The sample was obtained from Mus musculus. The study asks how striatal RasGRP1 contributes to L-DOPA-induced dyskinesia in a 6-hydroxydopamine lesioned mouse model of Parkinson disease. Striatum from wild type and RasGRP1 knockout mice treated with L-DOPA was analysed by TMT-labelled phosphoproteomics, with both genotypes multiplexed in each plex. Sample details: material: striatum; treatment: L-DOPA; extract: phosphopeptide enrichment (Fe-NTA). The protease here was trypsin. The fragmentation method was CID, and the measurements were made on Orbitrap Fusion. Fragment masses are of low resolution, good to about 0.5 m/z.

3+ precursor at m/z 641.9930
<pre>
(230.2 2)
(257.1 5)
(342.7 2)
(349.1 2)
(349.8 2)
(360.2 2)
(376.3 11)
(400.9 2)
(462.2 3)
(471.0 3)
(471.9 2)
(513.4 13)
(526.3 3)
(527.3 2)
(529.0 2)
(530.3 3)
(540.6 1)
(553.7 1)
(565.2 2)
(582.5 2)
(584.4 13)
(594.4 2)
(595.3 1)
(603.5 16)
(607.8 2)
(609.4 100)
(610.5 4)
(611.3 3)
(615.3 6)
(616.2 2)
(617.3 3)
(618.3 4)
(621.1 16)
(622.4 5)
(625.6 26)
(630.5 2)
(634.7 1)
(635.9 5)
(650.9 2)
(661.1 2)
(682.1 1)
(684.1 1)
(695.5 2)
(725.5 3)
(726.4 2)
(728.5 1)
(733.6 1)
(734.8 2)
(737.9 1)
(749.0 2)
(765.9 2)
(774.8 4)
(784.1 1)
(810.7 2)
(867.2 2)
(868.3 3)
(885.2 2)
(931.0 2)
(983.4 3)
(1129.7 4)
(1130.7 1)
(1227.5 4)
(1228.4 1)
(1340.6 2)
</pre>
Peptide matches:
- (+229.16)-INS(+79.97)LMDEDIAHK(+229.16) (firm)
Chemical formula: C74[13C]8H137N18[15N]2O28PS; Mass error: -0.4 ppm; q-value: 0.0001; Protein match: Glutamate receptor ionotropic, delta-1 (Grid1, Q61627); Taxon: Mus musculus; Neutral mass: 1922.957 Da
Matched peaks: y2^2 at 257.1; y1 at 376.3; y6-H2O^2 at 462.2; y2 at 513.4; b3-H3PO4 at 526.3; y3 at 584.4; y8^2 at 594.4; precursor-H3PO4^3 at 609.4; y9^2 at 650.9; y10^2 at 734.8; b11^2 at 774.8; b5 at 868.3; b6 at 983.4; b8-H3PO4 at 1129.7; b8-H3PO4 isotope at 1130.7; b8 at 1227.5; b8 isotope at 1228.4; b9 at 1340.6